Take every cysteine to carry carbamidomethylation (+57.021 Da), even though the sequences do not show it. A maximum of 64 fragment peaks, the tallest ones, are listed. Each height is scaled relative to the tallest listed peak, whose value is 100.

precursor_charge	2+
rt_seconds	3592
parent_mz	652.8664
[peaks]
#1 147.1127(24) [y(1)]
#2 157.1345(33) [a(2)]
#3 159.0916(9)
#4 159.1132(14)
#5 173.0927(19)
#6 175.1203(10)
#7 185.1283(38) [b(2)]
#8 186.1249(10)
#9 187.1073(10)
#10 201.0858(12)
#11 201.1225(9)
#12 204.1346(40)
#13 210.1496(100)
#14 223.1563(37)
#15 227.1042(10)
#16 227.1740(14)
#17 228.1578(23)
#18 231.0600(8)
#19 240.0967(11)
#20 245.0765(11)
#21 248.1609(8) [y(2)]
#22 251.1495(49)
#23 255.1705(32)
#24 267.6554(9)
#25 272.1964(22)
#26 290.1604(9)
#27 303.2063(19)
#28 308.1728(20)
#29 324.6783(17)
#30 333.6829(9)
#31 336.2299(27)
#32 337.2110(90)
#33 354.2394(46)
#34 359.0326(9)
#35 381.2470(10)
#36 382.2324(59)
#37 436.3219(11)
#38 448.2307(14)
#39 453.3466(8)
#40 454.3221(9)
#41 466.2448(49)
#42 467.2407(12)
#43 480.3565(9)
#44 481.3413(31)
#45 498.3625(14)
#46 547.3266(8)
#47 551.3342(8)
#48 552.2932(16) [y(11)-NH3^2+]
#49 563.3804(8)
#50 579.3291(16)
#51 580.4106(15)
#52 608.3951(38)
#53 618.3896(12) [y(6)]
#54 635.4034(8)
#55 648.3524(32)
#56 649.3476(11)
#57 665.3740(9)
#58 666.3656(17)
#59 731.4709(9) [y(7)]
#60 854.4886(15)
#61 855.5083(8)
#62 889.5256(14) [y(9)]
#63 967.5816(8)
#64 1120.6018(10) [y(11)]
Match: ALACSALGVTITK
Estimated confidence: 0.65
Also possible: something else (prob. 0.35)

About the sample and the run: The sample was prepared from Homo sapiens. Recorded for this sample: material: spermatozoa; clinical group: healthy normozoospermic fertile. Protease: trypsin. The mass spectrometer used for acquisition was Q Exactive HF.